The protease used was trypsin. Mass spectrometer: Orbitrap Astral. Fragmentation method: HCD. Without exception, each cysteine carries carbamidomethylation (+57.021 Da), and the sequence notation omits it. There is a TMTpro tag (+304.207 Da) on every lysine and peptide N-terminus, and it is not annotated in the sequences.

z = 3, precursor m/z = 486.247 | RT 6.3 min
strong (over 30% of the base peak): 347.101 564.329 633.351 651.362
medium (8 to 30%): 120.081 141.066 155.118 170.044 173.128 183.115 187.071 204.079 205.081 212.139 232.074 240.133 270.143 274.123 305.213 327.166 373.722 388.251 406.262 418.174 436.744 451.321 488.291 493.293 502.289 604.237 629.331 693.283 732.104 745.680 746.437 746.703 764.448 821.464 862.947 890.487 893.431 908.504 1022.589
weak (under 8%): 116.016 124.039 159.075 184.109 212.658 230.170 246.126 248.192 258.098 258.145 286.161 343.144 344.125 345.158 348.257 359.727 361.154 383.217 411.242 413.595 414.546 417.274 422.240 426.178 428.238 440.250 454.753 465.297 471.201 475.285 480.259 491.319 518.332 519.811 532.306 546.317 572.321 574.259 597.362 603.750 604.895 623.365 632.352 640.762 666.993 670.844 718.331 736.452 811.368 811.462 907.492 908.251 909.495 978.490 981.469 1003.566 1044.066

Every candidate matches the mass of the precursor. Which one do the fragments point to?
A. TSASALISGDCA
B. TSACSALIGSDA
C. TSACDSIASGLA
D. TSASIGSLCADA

TSASIGSLCADA, listed as D. Matched b and y ions per candidate: 4 for A, 4 for B, 3 for C and 9 for D.

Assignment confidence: secure
Fragment annotation:
205.081 → y2
693.283 → y7
406.262 → b1
493.293 → b2
564.329 → b3
651.362 → b4
764.448 → b5
821.464 → b6
908.504 → b7
187.071 → y2-18
475.285 → b2-18
546.317 → b3-18
633.351 → b4-18
746.437 → b5-18
890.487 → b7-18
1003.566 → b8-18
465.297 → a2
623.365 → a4
736.452 → a5
240.133 → int(SIG-18)
258.145 → int(SIG)
343.144 → int(SLC-18)
345.158 → int(LCA)
347.101 → int(CAD)
361.154 → int(SLC)
418.174 → int(GSLC)
305.213 → tag ion